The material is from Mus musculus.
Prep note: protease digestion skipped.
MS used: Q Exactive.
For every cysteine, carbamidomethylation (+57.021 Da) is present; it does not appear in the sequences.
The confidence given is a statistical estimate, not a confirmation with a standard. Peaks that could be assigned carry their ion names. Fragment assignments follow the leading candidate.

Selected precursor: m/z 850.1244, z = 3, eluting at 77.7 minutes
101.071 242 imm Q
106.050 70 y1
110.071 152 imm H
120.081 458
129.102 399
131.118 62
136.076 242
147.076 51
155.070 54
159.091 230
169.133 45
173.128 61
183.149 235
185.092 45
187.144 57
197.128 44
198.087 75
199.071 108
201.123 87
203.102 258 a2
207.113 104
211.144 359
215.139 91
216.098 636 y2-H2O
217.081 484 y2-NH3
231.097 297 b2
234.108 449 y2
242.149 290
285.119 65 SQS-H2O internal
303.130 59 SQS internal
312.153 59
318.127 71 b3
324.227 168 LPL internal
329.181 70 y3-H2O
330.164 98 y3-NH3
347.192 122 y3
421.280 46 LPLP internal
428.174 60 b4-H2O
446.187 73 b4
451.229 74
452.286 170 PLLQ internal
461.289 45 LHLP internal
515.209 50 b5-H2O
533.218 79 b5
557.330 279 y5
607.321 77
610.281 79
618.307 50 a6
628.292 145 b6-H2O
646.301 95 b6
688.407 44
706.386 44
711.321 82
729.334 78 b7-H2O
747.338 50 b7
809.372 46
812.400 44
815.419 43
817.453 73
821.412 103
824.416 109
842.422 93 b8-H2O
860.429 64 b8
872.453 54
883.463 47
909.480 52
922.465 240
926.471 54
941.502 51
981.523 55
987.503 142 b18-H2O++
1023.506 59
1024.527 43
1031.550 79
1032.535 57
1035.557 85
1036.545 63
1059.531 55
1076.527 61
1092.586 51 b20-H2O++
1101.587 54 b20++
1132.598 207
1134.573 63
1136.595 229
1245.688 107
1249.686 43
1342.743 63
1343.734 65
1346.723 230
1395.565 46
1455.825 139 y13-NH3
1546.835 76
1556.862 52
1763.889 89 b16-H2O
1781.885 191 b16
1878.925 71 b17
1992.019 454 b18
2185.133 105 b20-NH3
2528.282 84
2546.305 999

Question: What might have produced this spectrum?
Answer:
#1 TESQSLTLTDVENLHLPLPLLQS (0.99)

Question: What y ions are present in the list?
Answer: y1, y2, y3 and y5.